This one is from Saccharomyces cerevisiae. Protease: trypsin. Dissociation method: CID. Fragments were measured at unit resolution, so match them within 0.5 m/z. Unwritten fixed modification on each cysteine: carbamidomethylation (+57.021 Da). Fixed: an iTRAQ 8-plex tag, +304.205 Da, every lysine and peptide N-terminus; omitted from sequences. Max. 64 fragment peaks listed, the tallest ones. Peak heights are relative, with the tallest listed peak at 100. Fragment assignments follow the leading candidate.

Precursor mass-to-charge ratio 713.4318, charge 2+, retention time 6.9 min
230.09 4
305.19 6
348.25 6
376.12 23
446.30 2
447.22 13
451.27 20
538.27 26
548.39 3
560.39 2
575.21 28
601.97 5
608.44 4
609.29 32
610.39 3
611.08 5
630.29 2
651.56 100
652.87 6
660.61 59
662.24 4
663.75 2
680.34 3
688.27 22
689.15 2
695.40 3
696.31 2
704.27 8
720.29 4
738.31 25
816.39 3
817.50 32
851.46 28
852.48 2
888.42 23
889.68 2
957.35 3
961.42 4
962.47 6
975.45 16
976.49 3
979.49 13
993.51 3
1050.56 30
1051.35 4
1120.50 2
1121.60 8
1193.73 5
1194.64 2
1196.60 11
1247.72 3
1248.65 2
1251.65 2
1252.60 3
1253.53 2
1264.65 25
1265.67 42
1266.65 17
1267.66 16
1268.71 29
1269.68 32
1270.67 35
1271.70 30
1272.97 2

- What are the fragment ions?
  348.25	a1+
376.12	b1+
447.22	b2+
451.27	y1+
538.27	y2+
575.21	b3+
609.29	y3+
610.39	y3+ M+1
688.27	b4+
689.15	b4+ M+1
720.29	y4-H2O+
738.31	y4+
817.50	b5+
851.46	y5+
852.48	y5+ M+1
888.42	b6+
961.42	y6-H2O+
962.47	y6-NH3+
975.45	b7+
976.49	b7+ M+1
979.49	y6+
1050.56	y7+

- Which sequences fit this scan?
  AAQLEASK
Confidence: confident, 99%

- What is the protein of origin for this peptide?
  Bifunctional purine biosynthetic protein ADE5,7 (ADE57, P07244), residues 103 to 110.

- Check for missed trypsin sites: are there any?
  No site was missed.

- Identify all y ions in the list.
  y1, y2, y3, y4, y5, y6 and y7.

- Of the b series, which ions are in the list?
  b1, b2, b3, b4, b5, b6 and b7.